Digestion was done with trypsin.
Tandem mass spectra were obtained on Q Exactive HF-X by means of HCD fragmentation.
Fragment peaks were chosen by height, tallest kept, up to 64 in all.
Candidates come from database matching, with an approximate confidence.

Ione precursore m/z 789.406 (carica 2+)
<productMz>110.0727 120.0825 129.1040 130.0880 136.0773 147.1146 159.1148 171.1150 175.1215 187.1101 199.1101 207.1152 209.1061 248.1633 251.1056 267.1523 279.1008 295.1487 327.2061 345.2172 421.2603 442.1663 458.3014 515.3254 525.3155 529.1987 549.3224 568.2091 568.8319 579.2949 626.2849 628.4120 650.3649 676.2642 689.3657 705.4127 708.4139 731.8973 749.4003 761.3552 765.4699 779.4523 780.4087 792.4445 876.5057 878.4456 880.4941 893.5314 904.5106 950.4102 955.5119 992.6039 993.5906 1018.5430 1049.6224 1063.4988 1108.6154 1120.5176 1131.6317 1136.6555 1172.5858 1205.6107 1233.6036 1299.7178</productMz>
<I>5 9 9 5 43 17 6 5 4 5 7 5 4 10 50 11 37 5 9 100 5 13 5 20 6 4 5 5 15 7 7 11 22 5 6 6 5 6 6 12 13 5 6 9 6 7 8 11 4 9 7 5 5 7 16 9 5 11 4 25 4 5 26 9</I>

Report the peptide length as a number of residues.
It has 14 residues.

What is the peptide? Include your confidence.
DYYSGVQHIGIPTK
Confidence in the match: 90%

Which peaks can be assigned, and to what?
110.0727 imm H
129.1040 y1-H2O
130.0880 y1-NH3
136.0773 imm Y
147.1146 y1
171.1150 IG internal
199.1101 PT internal
248.1633 y2
251.1056 a2
279.1008 b2
327.2061 y3-H2O
345.2172 y3
421.2603 HIGI internal
442.1663 b3
458.3014 y4
515.3254 y5
525.3155 y10++
529.1987 b4
568.2091 b5-H2O
568.8319 y11++
628.4120 y6
650.3649 y12++
731.8973 y13++
765.4699 y7
780.4087 p-H2O++
876.5057 y8-NH3
893.5314 y8
950.4102 b8
992.6039 y9
1049.6224 y10
1063.4988 b9
1120.5176 b10
1136.6555 y11
1205.6107 a11
1233.6036 b11
1299.7178 y12

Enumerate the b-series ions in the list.
b2, b3, b4, b8, b9, b10 and b11.

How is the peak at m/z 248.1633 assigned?
Peak at m/z 248.1633, assigned y2: the last 2 residues (TK), charge 1+.